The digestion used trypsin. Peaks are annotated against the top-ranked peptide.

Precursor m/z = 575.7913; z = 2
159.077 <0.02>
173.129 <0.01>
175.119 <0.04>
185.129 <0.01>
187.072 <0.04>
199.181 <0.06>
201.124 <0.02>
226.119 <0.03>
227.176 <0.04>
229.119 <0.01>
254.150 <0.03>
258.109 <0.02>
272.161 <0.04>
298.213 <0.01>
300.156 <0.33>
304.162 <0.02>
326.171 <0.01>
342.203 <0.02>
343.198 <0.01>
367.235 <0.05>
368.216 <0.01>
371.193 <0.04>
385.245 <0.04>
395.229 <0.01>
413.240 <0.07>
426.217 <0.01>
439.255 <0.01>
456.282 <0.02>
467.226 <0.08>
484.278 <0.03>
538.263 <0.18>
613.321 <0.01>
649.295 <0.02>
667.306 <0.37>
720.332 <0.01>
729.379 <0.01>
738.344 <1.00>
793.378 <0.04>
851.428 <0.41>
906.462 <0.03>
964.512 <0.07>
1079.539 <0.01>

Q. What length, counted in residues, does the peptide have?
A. The peptide is 10 residues long.

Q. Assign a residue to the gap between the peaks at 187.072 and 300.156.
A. Gap of 113.084 observed, consistent with residue mass 113.084 for leucine or isoleucine (L/I).

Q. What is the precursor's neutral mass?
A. It is 1149.568 Da, since (m/z − 1.00728) × 2 gives that value.

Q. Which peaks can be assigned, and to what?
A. y1 (175.12) | y2 (304.16) | y3 (467.23) | y4 (538.26) | y5 (667.31) | y6 (738.34) | y7 (851.43) | y7^2 (426.22) | y8 (964.51) | y9 (1079.54) | b2 (187.07) | b3 (300.16) | b4 (413.24) | b5 (484.28) | b6 (613.32) | y5-18 (649.30) | y6-18 (720.33) | b4-18 (395.23) | a2 (159.08) | a3 (272.16) | a4 (385.25) | a5 (456.28) | internal LA (185.13) | internal LL-28 (199.18) | internal DL-28 (201.12) | internal LL (227.18) | internal DL (229.12) | internal LLA (298.21) | internal DLL (342.20)

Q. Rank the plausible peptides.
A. ADLLAEAYER (prob. 99%)

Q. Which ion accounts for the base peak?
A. m/z 738.344 is due to y6, that is, the last 6 residues (AEAYER), charge 1+.

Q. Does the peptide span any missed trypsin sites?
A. Zero.

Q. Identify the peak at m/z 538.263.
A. m/z 538.263 is y4: the last 4 residues (AYER), charge 1+.

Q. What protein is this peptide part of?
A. Ni/Fe hydrogenase, iron-sulfur cluster-binding subunit (cbdbA131, A0A916KLK3), residues 164 to 173.